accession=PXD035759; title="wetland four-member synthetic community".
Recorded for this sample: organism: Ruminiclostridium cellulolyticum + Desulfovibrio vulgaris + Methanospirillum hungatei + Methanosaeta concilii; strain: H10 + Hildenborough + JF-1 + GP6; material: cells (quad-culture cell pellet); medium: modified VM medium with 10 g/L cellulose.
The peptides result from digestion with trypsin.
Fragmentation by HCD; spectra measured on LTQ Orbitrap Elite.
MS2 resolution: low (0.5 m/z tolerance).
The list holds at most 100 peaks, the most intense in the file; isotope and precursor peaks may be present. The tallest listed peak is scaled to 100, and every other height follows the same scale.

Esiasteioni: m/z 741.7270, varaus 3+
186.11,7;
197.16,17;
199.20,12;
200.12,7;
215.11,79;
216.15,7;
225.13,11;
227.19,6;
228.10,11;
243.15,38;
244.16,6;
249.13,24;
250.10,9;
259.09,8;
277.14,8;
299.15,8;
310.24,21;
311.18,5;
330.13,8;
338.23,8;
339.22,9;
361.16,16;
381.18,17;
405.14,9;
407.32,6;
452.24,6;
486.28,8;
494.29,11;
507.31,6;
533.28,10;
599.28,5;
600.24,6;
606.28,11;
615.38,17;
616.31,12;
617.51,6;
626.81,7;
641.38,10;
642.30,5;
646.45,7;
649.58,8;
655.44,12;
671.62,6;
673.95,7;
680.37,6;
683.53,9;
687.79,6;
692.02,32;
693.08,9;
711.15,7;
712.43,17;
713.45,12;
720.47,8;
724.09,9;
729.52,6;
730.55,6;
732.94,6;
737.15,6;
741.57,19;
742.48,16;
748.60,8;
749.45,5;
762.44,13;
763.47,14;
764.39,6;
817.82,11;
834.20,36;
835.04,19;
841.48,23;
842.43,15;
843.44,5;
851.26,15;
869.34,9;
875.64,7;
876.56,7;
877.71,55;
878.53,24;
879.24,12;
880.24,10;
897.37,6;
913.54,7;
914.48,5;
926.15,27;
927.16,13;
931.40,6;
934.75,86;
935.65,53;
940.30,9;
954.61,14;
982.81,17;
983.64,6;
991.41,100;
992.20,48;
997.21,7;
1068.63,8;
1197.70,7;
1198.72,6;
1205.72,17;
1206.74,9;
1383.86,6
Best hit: EIINSGNIGKENLEAFLAYK
Estimated probability: 0.99
Explained intensity: 42%
Bond coverage: 13 of 19
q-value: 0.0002
Taxon: Ruminiclostridium cellulolyticum
Measured neutral mass: 2222.159 Da
Peak assignments: 215.11 = a(2) | 225.13 = b(2)-H2O | 243.15 = b(2) | 310.24 = y(2) | 338.23 = b(3)-H2O | 381.18 = y(3) | 452.24 = b(4)-H2O | 494.29 = y(4) | 599.28 = y(10)^2+ | 641.38 = y(5) | 692.02 = y(12)^2+ or b(13)^2+ | 712.43 = y(6) | 748.60 = y(13)^2+ | 834.20 = y(15)^2+ | 841.48 = y(7) or b(8) | 877.71 = y(16)^2+ | 934.75 = y(17)^2+ | 954.61 = y(8) | 991.41 = y(18)^2+ | 1068.63 = y(9) | 1197.70 = y(10) | 1198.72 = y(10) isotope